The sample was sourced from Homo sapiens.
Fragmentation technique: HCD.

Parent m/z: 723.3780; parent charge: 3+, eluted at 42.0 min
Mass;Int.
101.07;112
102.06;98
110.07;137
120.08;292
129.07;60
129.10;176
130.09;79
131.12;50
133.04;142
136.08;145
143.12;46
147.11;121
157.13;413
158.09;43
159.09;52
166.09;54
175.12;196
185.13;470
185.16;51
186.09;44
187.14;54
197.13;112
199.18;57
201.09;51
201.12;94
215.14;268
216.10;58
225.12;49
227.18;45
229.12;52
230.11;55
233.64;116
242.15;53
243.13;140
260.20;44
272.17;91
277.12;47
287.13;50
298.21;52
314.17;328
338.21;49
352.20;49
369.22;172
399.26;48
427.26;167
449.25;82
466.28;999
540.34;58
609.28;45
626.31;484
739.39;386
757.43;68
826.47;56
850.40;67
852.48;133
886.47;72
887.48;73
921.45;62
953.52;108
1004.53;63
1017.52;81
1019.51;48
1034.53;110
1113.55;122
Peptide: ALEILTNATQC[Carbamidomethyl]TLLC[Carbamidomethyl]PPPR
Confidence in the match: very strong
Lower-ranked matches: none found
Modifications: carbamidomethylation on C11 and carbamidomethylation on C15
Chemical formula: C93H158N26O29S2
Calculated monoisotopic mass: 2167.1129 Da
Mass error: -0.4 ppm
Explained intensity: 71%
Cleavages seen: 14 of 18
Protein: tRNA N6-adenosine threonylcarbamoyltransferase, mitochondrial (OSGEPL1, Q9H4B0)
Species: Homo sapiens
Measured neutral mass: 2167.112 Da
Peak assignments:
101.07 → imm Q
102.06 → imm E
133.04 → imm C(cam)
157.13 → a2
158.09 → y1-NH3
175.12 → y1
185.13 → b2
186.09 → int. NA
187.14 → int. LT-CO
197.13 → int. LT-H2O
199.18 → int. IL-CO
215.14 → int. LT
216.10 → int. TN
225.12 → int. LE-H2O
227.18 → int. IL
230.11 → int. TQ
233.64 → y4++
243.13 → int. LE
272.17 → y2
287.13 → int. TNA
314.17 → b3
352.20 → y3-NH3
369.22 → y3
399.26 → a4
427.26 → b4
449.25 → y4-NH3
466.28 → y4
540.34 → b5
609.28 → y5-NH3
626.31 → y5
739.39 → y6
826.47 → b8
852.48 → y7
953.52 → y8
1113.55 → y9